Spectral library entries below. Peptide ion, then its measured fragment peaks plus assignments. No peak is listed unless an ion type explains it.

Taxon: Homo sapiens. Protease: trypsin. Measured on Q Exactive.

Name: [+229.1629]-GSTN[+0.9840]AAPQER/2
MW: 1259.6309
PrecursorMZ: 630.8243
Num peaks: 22
112.086 109 R-NH3 immonium
157.108 66 y1-H2O
158.092 253 y1-NH3
175.119 999 y1
187.071 55 internal N[+0.9840]A
198.124 92 internal PQ-CO
226.118 363 internal PQ
230.170 704 tag ion
287.191 99 b1
346.228 146 a2
355.160 213 internal PQE
432.221 72 y3
512.246 322 y4-NH3
529.273 233 y4
583.283 78 y5-NH3
590.297 945 b4
600.308 81 y5
661.335 540 b5
671.347 752 y6
704.378 169 a6
732.371 417 b6
786.375 74 y7
Conf.: 0.99